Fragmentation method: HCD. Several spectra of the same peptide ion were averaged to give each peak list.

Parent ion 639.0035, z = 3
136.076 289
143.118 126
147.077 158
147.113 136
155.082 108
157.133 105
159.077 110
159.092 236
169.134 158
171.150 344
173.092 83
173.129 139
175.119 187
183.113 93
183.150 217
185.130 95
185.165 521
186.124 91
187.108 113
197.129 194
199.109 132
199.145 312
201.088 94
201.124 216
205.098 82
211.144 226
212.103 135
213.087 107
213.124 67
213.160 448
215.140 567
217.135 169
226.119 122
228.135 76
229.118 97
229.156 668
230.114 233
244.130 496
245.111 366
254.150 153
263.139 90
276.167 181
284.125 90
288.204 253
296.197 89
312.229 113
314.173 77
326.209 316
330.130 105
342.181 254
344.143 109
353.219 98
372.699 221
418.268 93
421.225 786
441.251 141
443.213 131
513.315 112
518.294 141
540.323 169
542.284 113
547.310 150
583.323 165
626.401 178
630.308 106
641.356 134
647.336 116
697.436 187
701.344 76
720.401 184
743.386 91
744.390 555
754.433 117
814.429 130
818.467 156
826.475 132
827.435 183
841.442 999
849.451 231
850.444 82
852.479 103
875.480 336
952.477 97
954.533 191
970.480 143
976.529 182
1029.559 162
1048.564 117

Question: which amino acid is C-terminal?
Arginine, R.

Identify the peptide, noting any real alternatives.
#1 FGWGLTVAIEPPELETR, near certain

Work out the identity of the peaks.
175.119 = y1, 276.167 = y2, 518.294 = y4, 647.336 = y5, 744.390 = y6, 372.699 = y6++, 841.442 = y7, 421.225 = y7++, 970.480 = y8, 542.284 = y9++, 205.098 = b2, 630.308 = y5-NH3, 952.477 = y8-H2O, 743.386 = b7-H2O, 814.429 = b8-H2O, 314.173 = internal-AIE, 159.092 = immonium W

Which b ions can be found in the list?
b2.

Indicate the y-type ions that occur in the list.
y1, y2, y4, y5, y6, y7, y8 and y9.